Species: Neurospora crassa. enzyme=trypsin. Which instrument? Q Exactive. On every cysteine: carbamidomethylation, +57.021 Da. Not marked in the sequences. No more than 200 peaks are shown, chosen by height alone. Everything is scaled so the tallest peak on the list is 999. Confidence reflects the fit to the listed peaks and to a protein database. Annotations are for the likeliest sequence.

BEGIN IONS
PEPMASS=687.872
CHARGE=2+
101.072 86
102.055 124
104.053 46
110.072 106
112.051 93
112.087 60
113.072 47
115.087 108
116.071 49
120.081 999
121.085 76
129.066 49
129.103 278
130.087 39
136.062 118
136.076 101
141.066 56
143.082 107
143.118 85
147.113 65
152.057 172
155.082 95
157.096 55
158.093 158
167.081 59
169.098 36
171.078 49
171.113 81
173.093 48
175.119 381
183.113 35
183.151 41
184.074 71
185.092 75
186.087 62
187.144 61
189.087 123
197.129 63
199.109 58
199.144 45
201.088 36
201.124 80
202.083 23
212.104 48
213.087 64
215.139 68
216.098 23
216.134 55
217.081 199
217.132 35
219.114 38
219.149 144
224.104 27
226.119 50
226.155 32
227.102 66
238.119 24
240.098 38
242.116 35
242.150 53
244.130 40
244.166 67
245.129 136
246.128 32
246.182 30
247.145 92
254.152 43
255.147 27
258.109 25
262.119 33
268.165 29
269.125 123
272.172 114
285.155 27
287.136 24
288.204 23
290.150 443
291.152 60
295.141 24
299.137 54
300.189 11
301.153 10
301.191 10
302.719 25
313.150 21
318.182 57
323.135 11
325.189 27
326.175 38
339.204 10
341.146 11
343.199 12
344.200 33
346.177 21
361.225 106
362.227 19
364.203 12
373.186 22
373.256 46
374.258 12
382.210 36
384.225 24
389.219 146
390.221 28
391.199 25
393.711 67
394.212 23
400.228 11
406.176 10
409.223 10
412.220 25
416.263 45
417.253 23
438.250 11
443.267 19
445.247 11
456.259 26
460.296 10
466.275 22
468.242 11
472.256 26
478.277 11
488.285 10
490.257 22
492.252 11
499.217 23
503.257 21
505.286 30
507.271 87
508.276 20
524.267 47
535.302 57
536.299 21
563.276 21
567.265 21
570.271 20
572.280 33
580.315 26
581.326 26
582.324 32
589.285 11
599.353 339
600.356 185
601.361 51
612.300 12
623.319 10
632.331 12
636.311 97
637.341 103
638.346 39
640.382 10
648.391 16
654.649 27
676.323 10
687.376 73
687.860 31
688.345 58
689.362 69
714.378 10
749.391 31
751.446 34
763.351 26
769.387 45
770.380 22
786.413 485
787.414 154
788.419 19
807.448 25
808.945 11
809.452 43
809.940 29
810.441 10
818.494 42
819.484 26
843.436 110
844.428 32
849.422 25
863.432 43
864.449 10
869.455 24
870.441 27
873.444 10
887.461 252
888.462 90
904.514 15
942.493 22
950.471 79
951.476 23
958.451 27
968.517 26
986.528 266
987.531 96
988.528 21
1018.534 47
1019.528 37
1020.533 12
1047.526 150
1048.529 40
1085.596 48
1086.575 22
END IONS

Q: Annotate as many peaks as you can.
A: 175.119 (y1+) | 288.204 (y2+) | 416.263 (y3+) | 786.413 (y7+) | 393.711 (y7++) | 887.461 (y8+) | 986.528 (y9+) | 1085.596 (y10+) | 143.082 (b2+) | 290.150 (b3+) | 389.219 (b4+) | 488.285 (b5+) | 158.093 (y1-NH3+) | 769.387 (y7-NH3+) | 869.455 (y8-H2O+) | 870.441 (y8-NH3+) | 968.517 (y9-H2O+) | 115.087 (a2+) | 361.225 (a4+) | 460.296 (a5+) | 224.104 (PGS-H2O internal) | 242.116 (PGS internal) | 318.182 (AFV internal) | 417.253 (AFVV internal) | 499.217 (PGSEQ internal) | 612.300 (PGSEQI internal) | 101.072 (imm Q) | 102.055 (imm E) | 112.087 (imm R-NH3) | 120.081 (imm F) | 121.085 (imm F 13C) | 291.152 (b3+ 13C) | 362.227 (a4+ 13C) | 390.221 (b4+ 13C) | 394.212 (y7++ 13C) | 787.414 (y7+ 13C) | 788.419 (y7+ 13C2) | 888.462 (y8+ 13C) | 987.531 (y9+ 13C) | 988.528 (y9+ 13C2)

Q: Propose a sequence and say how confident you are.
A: AAFVVTPGSEQIR, almost certain, 99%

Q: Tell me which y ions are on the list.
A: y1, y2, y3, y7, y8, y9 and y10.

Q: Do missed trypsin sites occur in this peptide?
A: Zero.

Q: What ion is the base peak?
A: At m/z 120.081: imm F, corresponding to the immonium ion of phenylalanine.

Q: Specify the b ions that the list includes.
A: b2, b3, b4 and b5.